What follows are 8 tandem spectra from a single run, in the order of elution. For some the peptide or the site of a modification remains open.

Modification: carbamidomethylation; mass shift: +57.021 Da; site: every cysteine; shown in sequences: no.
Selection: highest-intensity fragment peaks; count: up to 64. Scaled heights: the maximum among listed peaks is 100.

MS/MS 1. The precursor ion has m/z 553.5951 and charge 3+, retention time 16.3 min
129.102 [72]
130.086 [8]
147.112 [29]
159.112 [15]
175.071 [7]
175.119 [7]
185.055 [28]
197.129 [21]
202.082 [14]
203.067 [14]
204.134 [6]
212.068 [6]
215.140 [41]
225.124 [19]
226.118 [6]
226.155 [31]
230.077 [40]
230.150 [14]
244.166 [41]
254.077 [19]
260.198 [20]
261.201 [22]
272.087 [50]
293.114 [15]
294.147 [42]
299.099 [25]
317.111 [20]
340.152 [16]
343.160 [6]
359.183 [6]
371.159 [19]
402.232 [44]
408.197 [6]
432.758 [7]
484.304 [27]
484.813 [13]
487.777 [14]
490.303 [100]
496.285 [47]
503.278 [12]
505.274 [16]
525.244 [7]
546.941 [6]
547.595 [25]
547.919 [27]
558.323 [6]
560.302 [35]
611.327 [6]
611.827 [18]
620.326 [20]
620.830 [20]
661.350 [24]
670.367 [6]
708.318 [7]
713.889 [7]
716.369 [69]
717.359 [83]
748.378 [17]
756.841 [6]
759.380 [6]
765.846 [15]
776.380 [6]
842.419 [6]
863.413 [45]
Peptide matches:
* DNSVHWERPQKPK + a calcium ion in place of two protons (+37.947 Da) (site open) (40%)
Ion assignments:
129.102 [72] [y1-H2O]
130.086 [8] [y1-NH3]
147.112 [29] [y1]
159.112 [15] [unknown]
175.071 [7] [unknown]
175.119 [7] [unknown]
185.055 [28] [unknown]
197.129 [21] [unknown]
202.082 [14] [a2]
203.067 [14] [unknown]
204.134 [6] [unknown]
212.068 [6] [b2-H2O]
215.140 [41] [unknown]
225.124 [19] [unknown]
226.118 [6] [unknown]
226.155 [31] [y2-H2O]
230.077 [40] [b2]
230.150 [14] [unknown]
244.166 [41] [y2]
254.077 [19] [unknown]
260.198 [20] [unknown]
261.201 [22] [unknown]
272.087 [50] [unknown]
293.114 [15] [unknown]
294.147 [42] [unknown]
299.099 [25] [b3-H2O]
317.111 [20] [b3]
340.152 [16] [unknown]
343.160 [6] [unknown]
359.183 [6] [unknown]
371.159 [19] [unknown]
402.232 [44] [unknown]
408.197 [6] [unknown]
432.758 [7] [unknown]
484.304 [27] [unknown]
484.813 [13] [unknown]
487.777 [14] [unknown]
490.303 [100] [unknown]
496.285 [47] [unknown]
503.278 [12] [unknown]
505.274 [16] [unknown]
525.244 [7] [unknown]
546.941 [6] [unknown]
547.595 [25] [precursor-H2O^3+]
547.919 [27] [precursor-NH3^3+]
558.323 [6] [unknown]
560.302 [35] [unknown]
611.327 [6] [unknown]
611.827 [18] [unknown]
620.326 [20] [unknown]
620.830 [20] [unknown]
661.350 [24] [unknown]
670.367 [6] [unknown]
708.318 [7] [b11^2+]
713.889 [7] [unknown]
716.369 [69] [unknown]
717.359 [83] [unknown]
748.378 [17] [unknown]
756.841 [6] [b12^2+]
759.380 [6] [unknown]
765.846 [15] [unknown]
776.380 [6] [unknown]
842.419 [6] [unknown]
863.413 [45] [unknown]

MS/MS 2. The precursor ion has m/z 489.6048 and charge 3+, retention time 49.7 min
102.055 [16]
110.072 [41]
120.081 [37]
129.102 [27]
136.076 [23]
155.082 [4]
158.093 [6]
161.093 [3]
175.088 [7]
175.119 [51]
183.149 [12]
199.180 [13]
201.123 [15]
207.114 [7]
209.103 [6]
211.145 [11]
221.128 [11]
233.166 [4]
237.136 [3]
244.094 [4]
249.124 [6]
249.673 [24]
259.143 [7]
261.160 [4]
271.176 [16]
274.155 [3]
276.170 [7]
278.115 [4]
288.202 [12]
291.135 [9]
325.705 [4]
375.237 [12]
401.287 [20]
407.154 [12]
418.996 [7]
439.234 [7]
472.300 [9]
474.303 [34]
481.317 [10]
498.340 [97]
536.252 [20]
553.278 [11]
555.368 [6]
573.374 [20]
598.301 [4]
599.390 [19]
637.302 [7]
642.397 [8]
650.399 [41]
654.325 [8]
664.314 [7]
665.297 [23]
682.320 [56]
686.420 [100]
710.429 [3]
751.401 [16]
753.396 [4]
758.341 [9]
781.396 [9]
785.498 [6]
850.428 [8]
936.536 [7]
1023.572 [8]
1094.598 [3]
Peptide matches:
* KFYNQ(+0.98)VSTPLLR (98%)
Molecular formula: C68H107N17O19; Cleavages seen: 10 of 11; Protein: Inter-alpha-trypsin inhibitor heavy chain H2 (ITIH2, P19823); Organism: Homo sapiens
Ion assignments:
102.055 [16] [unknown]
110.072 [41] [unknown]
120.081 [37] [imm. F]
129.102 [27] [unknown]
136.076 [23] [imm. Y]
155.082 [4] [unknown]
158.093 [6] [y1-NH3]
161.093 [3] [unknown]
175.088 [7] [unknown]
175.119 [51] [y1]
183.149 [12] [internal PL-CO]
199.180 [13] [unknown]
201.123 [15] [unknown]
207.114 [7] [unknown]
209.103 [6] [unknown]
211.145 [11] [internal PL]
221.128 [11] [unknown]
233.166 [4] [unknown]
237.136 [3] [unknown]
244.094 [4] [internal NQ(+0.98)]
249.124 [6] [unknown]
249.673 [24] [y4^2+]
259.143 [7] [b2-NH3]
261.160 [4] [unknown]
271.176 [16] [y2-NH3]
274.155 [3] [unknown]
276.170 [7] [b2]
278.115 [4] [internal YN]
288.202 [12] [y2]
291.135 [9] [unknown]
325.705 [4] [unknown]
375.237 [12] [unknown]
401.287 [20] [y3]
407.154 [12] [internal YNQ(+0.98)]
418.996 [7] [unknown]
439.234 [7] [b3]
472.300 [9] [unknown]
474.303 [34] [unknown]
481.317 [10] [y4-NH3]
498.340 [97] [y4]
536.252 [20] [b4-NH3]
553.278 [11] [b4]
555.368 [6] [unknown]
573.374 [20] [unknown]
598.301 [4] [unknown]
599.390 [19] [y5]
637.302 [7] [unknown]
642.397 [8] [unknown]
650.399 [41] [unknown]
654.325 [8] [a5]
664.314 [7] [b5-H2O]
665.297 [23] [b5-NH3]
682.320 [56] [b5]
686.420 [100] [y6]
710.429 [3] [unknown]
751.401 [16] [unknown]
753.396 [4] [a6]
758.341 [9] [unknown]
781.396 [9] [b6]
785.498 [6] [unknown]
850.428 [8] [unknown]
936.536 [7] [unknown]
1023.572 [8] [unknown]
1094.598 [3] [unknown]

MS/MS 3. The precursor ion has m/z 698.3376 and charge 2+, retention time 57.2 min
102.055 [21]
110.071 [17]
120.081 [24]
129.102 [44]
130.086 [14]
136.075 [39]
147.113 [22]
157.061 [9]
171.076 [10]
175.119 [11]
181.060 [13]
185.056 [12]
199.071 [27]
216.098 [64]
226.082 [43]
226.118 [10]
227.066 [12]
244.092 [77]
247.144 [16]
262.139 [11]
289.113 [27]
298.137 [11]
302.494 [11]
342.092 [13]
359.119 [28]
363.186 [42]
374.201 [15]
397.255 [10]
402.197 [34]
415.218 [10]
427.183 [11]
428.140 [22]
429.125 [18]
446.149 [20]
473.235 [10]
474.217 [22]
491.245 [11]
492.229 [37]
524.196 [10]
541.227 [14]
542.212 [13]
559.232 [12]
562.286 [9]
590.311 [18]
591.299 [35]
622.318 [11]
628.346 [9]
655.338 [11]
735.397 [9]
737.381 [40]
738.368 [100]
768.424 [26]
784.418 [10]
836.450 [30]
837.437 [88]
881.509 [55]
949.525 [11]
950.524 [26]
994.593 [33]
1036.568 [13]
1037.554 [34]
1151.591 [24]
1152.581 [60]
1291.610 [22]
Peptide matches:
* NEDSLVFVQ(+0.98)TDK (85%)
Molecular formula: C60H94N14O24; Cleavages seen: 10 of 11; Protein: Alpha-2-macroglobulin (A2M, P01023); Organism: Homo sapiens
Ion assignments:
102.055 [21] [imm. E]
110.071 [17] [unknown]
120.081 [24] [imm. F]
129.102 [44] [y1-H2O]
130.086 [14] [y1-NH3]
136.075 [39] [unknown]
147.113 [22] [y1]
157.061 [9] [unknown]
171.076 [10] [unknown]
175.119 [11] [unknown]
181.060 [13] [unknown]
185.056 [12] [unknown]
199.071 [27] [unknown]
216.098 [64] [a2]
226.082 [43] [b2-H2O]
226.118 [10] [unknown]
227.066 [12] [b2-NH3]
244.092 [77] [b2]
247.144 [16] [internal VF]
262.139 [11] [y2]
289.113 [27] [unknown]
298.137 [11] [unknown]
302.494 [11] [unknown]
342.092 [13] [b3-NH3]
359.119 [28] [b3]
363.186 [42] [y3]
374.201 [15] [unknown]
397.255 [10] [unknown]
402.197 [34] [unknown]
415.218 [10] [internal DSLV]
427.183 [11] [unknown]
428.140 [22] [b4-H2O]
429.125 [18] [b4-NH3]
446.149 [20] [b4]
473.235 [10] [unknown]
474.217 [22] [y4-H2O]
491.245 [11] [unknown]
492.229 [37] [y4]
524.196 [10] [unknown]
541.227 [14] [b5-H2O]
542.212 [13] [b5-NH3]
559.232 [12] [b5]
562.286 [9] [unknown]
590.311 [18] [unknown]
591.299 [35] [y5]
622.318 [11] [unknown]
628.346 [9] [unknown]
655.338 [11] [unknown]
735.397 [9] [unknown]
737.381 [40] [unknown]
738.368 [100] [y6]
768.424 [26] [unknown]
784.418 [10] [unknown]
836.450 [30] [unknown]
837.437 [88] [y7]
881.509 [55] [unknown]
949.525 [11] [unknown]
950.524 [26] [y8]
994.593 [33] [unknown]
1036.568 [13] [unknown]
1037.554 [34] [y9]
1151.591 [24] [unknown]
1152.581 [60] [y10]
1291.610 [22] [unknown]

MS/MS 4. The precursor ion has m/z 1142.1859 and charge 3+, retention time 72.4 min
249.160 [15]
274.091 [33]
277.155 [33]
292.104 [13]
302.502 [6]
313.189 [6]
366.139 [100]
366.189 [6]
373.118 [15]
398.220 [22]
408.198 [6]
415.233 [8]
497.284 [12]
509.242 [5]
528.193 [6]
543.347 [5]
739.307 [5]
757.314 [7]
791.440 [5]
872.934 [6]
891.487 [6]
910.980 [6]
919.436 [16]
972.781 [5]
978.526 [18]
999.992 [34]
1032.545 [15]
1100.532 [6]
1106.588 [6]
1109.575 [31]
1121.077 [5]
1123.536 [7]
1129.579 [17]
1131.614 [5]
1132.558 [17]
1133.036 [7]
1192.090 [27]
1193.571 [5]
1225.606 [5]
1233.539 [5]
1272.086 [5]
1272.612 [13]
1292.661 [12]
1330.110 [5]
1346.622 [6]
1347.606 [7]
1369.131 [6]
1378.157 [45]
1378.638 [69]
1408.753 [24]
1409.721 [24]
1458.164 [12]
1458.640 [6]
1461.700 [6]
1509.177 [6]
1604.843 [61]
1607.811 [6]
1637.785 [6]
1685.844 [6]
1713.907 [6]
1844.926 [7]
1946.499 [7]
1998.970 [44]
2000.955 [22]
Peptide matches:
* IYMTCPDCPSSIPTDSSN(+0.98)HQVLEAATESLAK isolated at M+1 (75%)
* IYMTCPDCPSSIPTDSSNHQ(+0.98)VLEAATESLAK isolated at M+1 (15%)
Protein: Fetuin-B (FETUB, Q9UGM5); Organism: Homo sapiens
Ion assignments (first sequence):
249.160 [15] [a2]
274.091 [33] [unknown]
277.155 [33] [b2]
292.104 [13] [unknown]
302.502 [6] [unknown]
313.189 [6] [unknown]
366.139 [100] [unknown]
366.189 [6] [unknown]
373.118 [15] [internal CPD]
398.220 [22] [unknown]
408.198 [6] [b3]
415.233 [8] [unknown]
497.284 [12] [unknown]
509.242 [5] [b4]
528.193 [6] [unknown]
543.347 [5] [unknown]
739.307 [5] [unknown]
757.314 [7] [unknown]
791.440 [5] [unknown]
872.934 [6] [unknown]
891.487 [6] [unknown]
910.980 [6] [unknown]
919.436 [16] [unknown]
972.781 [5] [unknown]
978.526 [18] [unknown]
999.992 [34] [y19^2+]
1032.545 [15] [y10]
1100.532 [6] [unknown]
1106.588 [6] [unknown]
1109.575 [31] [unknown]
1121.077 [5] [unknown]
1123.536 [7] [unknown]
1129.579 [17] [unknown]
1131.614 [5] [y11]
1132.558 [17] [unknown]
1133.036 [7] [unknown]
1192.090 [27] [y23^2+]
1193.571 [5] [unknown]
1225.606 [5] [unknown]
1233.539 [5] [unknown]
1272.086 [5] [y24^2+]
1272.612 [13] [unknown]
1292.661 [12] [unknown]
1330.110 [5] [unknown]
1346.622 [6] [unknown]
1347.606 [7] [unknown]
1369.131 [6] [y26-H2O^2+]
1378.157 [45] [y26^2+]
1378.638 [69] [unknown]
1408.753 [24] [unknown]
1409.721 [24] [unknown]
1458.164 [12] [y27^2+]
1458.640 [6] [unknown]
1461.700 [6] [unknown]
1509.177 [6] [unknown]
1604.843 [61] [unknown]
1607.811 [6] [unknown]
1637.785 [6] [unknown]
1685.844 [6] [y16]
1713.907 [6] [unknown]
1844.926 [7] [unknown]
1946.499 [7] [unknown]
1998.970 [44] [y19]
2000.955 [22] [unknown]

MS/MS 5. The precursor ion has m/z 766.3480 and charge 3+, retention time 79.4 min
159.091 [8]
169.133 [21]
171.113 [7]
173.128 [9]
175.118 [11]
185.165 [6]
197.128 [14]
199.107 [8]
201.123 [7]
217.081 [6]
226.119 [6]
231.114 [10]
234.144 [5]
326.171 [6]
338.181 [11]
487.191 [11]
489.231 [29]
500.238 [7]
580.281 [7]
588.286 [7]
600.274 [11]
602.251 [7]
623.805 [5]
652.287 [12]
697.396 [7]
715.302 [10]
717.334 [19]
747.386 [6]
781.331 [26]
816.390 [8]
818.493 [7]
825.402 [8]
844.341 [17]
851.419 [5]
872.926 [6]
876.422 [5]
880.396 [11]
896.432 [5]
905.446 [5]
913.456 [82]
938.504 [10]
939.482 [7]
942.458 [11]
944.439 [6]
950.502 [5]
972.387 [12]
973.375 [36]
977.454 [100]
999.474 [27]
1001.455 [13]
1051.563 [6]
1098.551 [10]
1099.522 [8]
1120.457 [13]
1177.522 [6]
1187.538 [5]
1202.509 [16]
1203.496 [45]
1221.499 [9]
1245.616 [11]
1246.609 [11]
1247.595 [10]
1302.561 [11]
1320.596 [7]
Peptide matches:
* DSFHLDEQ(+0.98)FTVPVEMM(+15.99)QAR (55%)
* DSFHLDEQ(+0.98)FTVPVEM(+15.99)MQAR (40%)
Protein: Alpha-2-antiplasmin (SERPINF2, P08697); Organism: Homo sapiens
Ion assignments (first sequence):
159.091 [8] [unknown]
169.133 [21] [internal VP-CO]
171.113 [7] [unknown]
173.128 [9] [internal TV-CO]
175.118 [11] [y1]
185.165 [6] [unknown]
197.128 [14] [internal VP]
199.107 [8] [unknown]
201.123 [7] [internal TV]
217.081 [6] [unknown]
226.119 [6] [unknown]
231.114 [10] [unknown]
234.144 [5] [unknown]
326.171 [6] [internal PVE]
338.181 [11] [unknown]
487.191 [11] [b4]
489.231 [29] [y8^2+]
500.238 [7] [unknown]
580.281 [7] [y10-H2O^2+]
588.286 [7] [y5-CH4SO]
600.274 [11] [b5]
602.251 [7] [b10-H2O^2+]
623.805 [5] [unknown]
652.287 [12] [y5]
697.396 [7] [unknown]
715.302 [10] [b6]
717.334 [19] [y6-CH4SO]
747.386 [6] [unknown]
781.331 [26] [y6]
816.390 [8] [unknown]
818.493 [7] [unknown]
825.402 [8] [unknown]
844.341 [17] [b7]
851.419 [5] [unknown]
872.926 [6] [unknown]
876.422 [5] [unknown]
880.396 [11] [y7]
896.432 [5] [unknown]
905.446 [5] [unknown]
913.456 [82] [y8-CH4SO]
938.504 [10] [unknown]
939.482 [7] [unknown]
942.458 [11] [unknown]
944.439 [6] [unknown]
950.502 [5] [unknown]
972.387 [12] [unknown]
973.375 [36] [b8]
977.454 [100] [y8]
999.474 [27] [unknown]
1001.455 [13] [unknown]
1051.563 [6] [unknown]
1098.551 [10] [unknown]
1099.522 [8] [unknown]
1120.457 [13] [b9]
1177.522 [6] [unknown]
1187.538 [5] [unknown]
1202.509 [16] [unknown]
1203.496 [45] [b10-H2O]
1221.499 [9] [b10]
1245.616 [11] [unknown]
1246.609 [11] [unknown]
1247.595 [10] [unknown]
1302.561 [11] [b11-H2O]
1320.596 [7] [unknown]

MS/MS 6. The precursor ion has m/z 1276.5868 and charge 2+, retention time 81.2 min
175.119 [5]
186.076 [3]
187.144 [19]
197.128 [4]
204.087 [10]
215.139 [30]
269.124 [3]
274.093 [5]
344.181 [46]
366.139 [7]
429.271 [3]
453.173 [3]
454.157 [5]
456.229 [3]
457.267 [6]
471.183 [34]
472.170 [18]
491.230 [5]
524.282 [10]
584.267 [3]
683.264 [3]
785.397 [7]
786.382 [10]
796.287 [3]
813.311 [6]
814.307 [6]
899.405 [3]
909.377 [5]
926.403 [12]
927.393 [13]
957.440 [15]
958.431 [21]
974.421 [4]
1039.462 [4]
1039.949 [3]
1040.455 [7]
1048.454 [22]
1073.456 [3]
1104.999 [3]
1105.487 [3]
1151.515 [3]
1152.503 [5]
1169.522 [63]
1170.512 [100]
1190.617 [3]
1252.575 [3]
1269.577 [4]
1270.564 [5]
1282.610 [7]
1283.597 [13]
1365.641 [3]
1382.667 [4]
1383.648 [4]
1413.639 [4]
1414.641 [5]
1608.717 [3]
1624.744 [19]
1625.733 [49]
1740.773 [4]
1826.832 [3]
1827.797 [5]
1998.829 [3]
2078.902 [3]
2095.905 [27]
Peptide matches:
* TLEIPGNSDPN(+0.98)MIPDGDFNSYVR (50%)
* TLEIPGNSDPNMIPDGDFN(+0.98)SYVR (35%)
Ion assignments (first sequence):
175.119 [5] [y1]
186.076 [3] [unknown]
187.144 [19] [a2]
197.128 [4] [b2-H2O]
204.087 [10] [unknown]
215.139 [30] [b2]
269.124 [3] [internal PGN]
274.093 [5] [unknown]
344.181 [46] [b3]
366.139 [7] [unknown]
429.271 [3] [a4]
453.173 [3] [unknown]
454.157 [5] [unknown]
456.229 [3] [unknown]
457.267 [6] [b4]
471.183 [34] [internal PGNSD]
472.170 [18] [unknown]
491.230 [5] [unknown]
524.282 [10] [y4]
584.267 [3] [unknown]
683.264 [3] [unknown]
785.397 [7] [y6]
786.382 [10] [unknown]
796.287 [3] [unknown]
813.311 [6] [unknown]
814.307 [6] [unknown]
899.405 [3] [unknown]
909.377 [5] [unknown]
926.403 [12] [unknown]
927.393 [13] [unknown]
957.440 [15] [y8]
958.431 [21] [unknown]
974.421 [4] [unknown]
1039.462 [4] [y19-H2O^2+]
1039.949 [3] [y19-NH3^2+]
1040.455 [7] [unknown]
1048.454 [22] [y19^2+]
1073.456 [3] [unknown]
1104.999 [3] [y20^2+]
1105.487 [3] [unknown]
1151.515 [3] [y10-H2O]
1152.503 [5] [y10-NH3]
1169.522 [63] [y10]
1170.512 [100] [unknown]
1190.617 [3] [unknown]
1252.575 [3] [unknown]
1269.577 [4] [unknown]
1270.564 [5] [b12]
1282.610 [7] [y11]
1283.597 [13] [unknown]
1365.641 [3] [b13-H2O]
1382.667 [4] [unknown]
1383.648 [4] [b13]
1413.639 [4] [y12]
1414.641 [5] [y12 isotope]
1608.717 [3] [y14-NH3]
1624.744 [19] [unknown]
1625.733 [49] [y14]
1740.773 [4] [y15]
1826.832 [3] [unknown]
1827.797 [5] [y16]
1998.829 [3] [y18]
2078.902 [3] [y19-NH3]
2095.905 [27] [y19]

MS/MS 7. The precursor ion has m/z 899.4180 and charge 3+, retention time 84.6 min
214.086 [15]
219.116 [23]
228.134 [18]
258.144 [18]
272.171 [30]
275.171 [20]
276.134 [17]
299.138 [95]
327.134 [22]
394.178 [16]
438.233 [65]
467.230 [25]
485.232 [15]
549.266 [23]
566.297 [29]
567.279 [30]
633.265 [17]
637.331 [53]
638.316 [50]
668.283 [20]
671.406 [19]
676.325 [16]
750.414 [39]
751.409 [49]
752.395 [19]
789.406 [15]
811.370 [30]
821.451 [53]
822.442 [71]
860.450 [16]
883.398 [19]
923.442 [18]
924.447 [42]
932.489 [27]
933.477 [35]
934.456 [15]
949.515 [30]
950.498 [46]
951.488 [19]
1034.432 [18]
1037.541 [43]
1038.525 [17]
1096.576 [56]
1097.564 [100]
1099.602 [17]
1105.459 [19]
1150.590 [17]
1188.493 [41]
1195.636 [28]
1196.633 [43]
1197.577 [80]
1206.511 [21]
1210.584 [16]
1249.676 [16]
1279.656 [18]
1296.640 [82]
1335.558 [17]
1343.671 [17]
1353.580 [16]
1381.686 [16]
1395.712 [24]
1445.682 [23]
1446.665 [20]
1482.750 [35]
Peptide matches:
* YYGGGYGSTQATFM(+15.99)VFQALAQ(+0.98)YQK (50%)
* YYGGGYGSTQATFM(+15.99)VFQ(+0.98)ALAQYQK (45%)
Ion assignments (first sequence):
214.086 [15] [unknown]
219.116 [23] [unknown]
228.134 [18] [unknown]
258.144 [18] [y2-NH3]
272.171 [30] [unknown]
275.171 [20] [y2]
276.134 [17] [internal FQ]
299.138 [95] [a2]
327.134 [22] [b2]
394.178 [16] [internal FM(+15.99)V]
438.233 [65] [y3]
467.230 [25] [unknown]
485.232 [15] [unknown]
549.266 [23] [y4-H2O]
566.297 [29] [unknown]
567.279 [30] [y4]
633.265 [17] [unknown]
637.331 [53] [unknown]
638.316 [50] [y5]
668.283 [20] [unknown]
671.406 [19] [unknown]
676.325 [16] [unknown]
750.414 [39] [unknown]
751.409 [49] [y6]
752.395 [19] [unknown]
789.406 [15] [unknown]
811.370 [30] [unknown]
821.451 [53] [unknown]
822.442 [71] [y7]
860.450 [16] [unknown]
883.398 [19] [unknown]
923.442 [18] [unknown]
924.447 [42] [unknown]
932.489 [27] [unknown]
933.477 [35] [y8-NH3]
934.456 [15] [unknown]
949.515 [30] [unknown]
950.498 [46] [y8]
951.488 [19] [unknown]
1034.432 [18] [b10]
1037.541 [43] [unknown]
1038.525 [17] [unknown]
1096.576 [56] [unknown]
1097.564 [100] [y9]
1099.602 [17] [unknown]
1105.459 [19] [b11]
1150.590 [17] [unknown]
1188.493 [41] [b12-H2O]
1195.636 [28] [unknown]
1196.633 [43] [y10]
1197.577 [80] [unknown]
1206.511 [21] [b12]
1210.584 [16] [unknown]
1249.676 [16] [unknown]
1279.656 [18] [unknown]
1296.640 [82] [unknown]
1335.558 [17] [b13-H2O]
1343.671 [17] [y11]
1353.580 [16] [b13]
1381.686 [16] [unknown]
1395.712 [24] [unknown]
1445.682 [23] [unknown]
1446.665 [20] [unknown]
1482.750 [35] [unknown]

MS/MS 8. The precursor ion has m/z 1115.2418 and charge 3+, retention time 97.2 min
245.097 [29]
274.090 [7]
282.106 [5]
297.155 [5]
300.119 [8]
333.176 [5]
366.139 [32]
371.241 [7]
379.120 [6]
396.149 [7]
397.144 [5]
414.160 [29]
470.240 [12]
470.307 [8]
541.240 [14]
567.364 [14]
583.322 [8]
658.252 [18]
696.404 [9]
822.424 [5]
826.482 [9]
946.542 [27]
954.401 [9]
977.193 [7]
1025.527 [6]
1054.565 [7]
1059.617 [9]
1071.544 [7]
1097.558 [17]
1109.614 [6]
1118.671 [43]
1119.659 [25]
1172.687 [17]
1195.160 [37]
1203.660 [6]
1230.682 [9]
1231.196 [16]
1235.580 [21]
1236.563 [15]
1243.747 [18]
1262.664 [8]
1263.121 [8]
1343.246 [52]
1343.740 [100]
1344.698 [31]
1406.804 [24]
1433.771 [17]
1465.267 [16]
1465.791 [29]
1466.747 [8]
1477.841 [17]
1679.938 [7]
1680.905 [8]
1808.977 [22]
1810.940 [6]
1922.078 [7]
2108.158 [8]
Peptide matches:
* NPSDPM(+15.99)PQAPALWIETTAYALLHLLLHEGK isolated at M+1 (90%)
Molecular formula: C153H236N38O44S; Cleavages seen: 17 of 29
Ion assignments:
245.097 [29] [internal PM(+15.99)]
274.090 [7] [unknown]
282.106 [5] [b3-NH3]
297.155 [5] [internal PQA]
300.119 [8] [internal PSD]
333.176 [5] [y3]
366.139 [32] [unknown]
371.241 [7] [unknown]
379.120 [6] [unknown]
396.149 [7] [b4-H2O]
397.144 [5] [unknown]
414.160 [29] [b4]
470.240 [12] [y4]
470.307 [8] [unknown]
541.240 [14] [internal PM(+15.99)PQA]
567.364 [14] [unknown]
583.322 [8] [y5]
658.252 [18] [b6]
696.404 [9] [y6]
822.424 [5] [unknown]
826.482 [9] [unknown]
946.542 [27] [y8]
954.401 [9] [b9]
977.193 [7] [unknown]
1025.527 [6] [unknown]
1054.565 [7] [y18^2+]
1059.617 [9] [y9]
1071.544 [7] [unknown]
1097.558 [17] [unknown]
1109.614 [6] [unknown]
1118.671 [43] [unknown]
1119.659 [25] [unknown]
1172.687 [17] [unknown]
1195.160 [37] [y21^2+]
1203.660 [6] [unknown]
1230.682 [9] [y22^2+]
1231.196 [16] [unknown]
1235.580 [21] [b12]
1236.563 [15] [unknown]
1243.747 [18] [y11]
1262.664 [8] [unknown]
1263.121 [8] [unknown]
1343.246 [52] [y24^2+]
1343.740 [100] [y24^2+ isotope]
1344.698 [31] [unknown]
1406.804 [24] [y12]
1433.771 [17] [unknown]
1465.267 [16] [y26^2+]
1465.791 [29] [unknown]
1466.747 [8] [unknown]
1477.841 [17] [y13]
1679.938 [7] [y15]
1680.905 [8] [unknown]
1808.977 [22] [y16]
1810.940 [6] [unknown]
1922.078 [7] [y17]
2108.158 [8] [y18]

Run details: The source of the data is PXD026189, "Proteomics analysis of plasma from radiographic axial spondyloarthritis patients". The specimen is from Homo sapiens. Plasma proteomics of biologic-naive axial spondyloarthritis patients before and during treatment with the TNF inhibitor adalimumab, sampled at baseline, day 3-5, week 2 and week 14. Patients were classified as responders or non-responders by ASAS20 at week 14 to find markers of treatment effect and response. Plasma depleted of six abundant proteins (Hu6 affinity cartridge), short SDS-PAGE migration, single band excised, trypsin digestion, label-free LC-MS/MS on Q Exactive HF. Sample details: material: depleted plasma; treatment: adalimumab; clinical group: axial spondyloarthritis, non-responder. Proteins were cut into peptides with trypsin. The mass spectrometer used for acquisition was Q Exactive HF.